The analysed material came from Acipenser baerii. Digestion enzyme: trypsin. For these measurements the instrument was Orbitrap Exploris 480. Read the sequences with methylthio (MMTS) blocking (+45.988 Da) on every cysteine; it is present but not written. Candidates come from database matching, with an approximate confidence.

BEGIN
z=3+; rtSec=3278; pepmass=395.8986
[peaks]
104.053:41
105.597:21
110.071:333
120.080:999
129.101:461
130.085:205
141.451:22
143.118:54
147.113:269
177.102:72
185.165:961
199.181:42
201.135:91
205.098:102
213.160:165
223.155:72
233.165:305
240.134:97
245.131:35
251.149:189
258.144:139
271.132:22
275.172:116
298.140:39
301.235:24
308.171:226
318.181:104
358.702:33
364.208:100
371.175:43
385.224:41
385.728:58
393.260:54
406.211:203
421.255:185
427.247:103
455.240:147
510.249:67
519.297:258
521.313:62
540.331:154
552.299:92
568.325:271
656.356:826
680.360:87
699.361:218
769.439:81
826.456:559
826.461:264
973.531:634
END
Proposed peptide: VLFGLHLMQK
How sure: 0.99
Molecular formula: C56H92N14O12S; Calculated monoisotopic mass: 1184.6740 Da; Explained intensity: 74%; Cleavages seen: 8 of 9; Observed mass: 1184.674 Da
Ion assignments: {"120.080": "immonium F", "185.165": "a2", "656.356": "y5", "973.531": "y8", "129.101": "y1-18", "110.071": "immonium H", "147.113": "y1", "826.461": "y7", "519.297": "y4", "308.171": "int. GLH", "130.085": "y1-17", "406.211": "y3", "251.149": "int. LH", "421.255": "int. GLHL", "213.160": "b2", "455.240": "int. FGLH", "258.144": "y2-17", "275.172": "y2", "318.181": "int. LFG", "205.098": "int. FG", "769.439": "y6", "223.155": "int. LH-28", "177.102": "int. FG-28", "510.249": "int. HLMQ", "385.224": "y6^2", "104.053": "immonium M", "245.131": "int. LM"}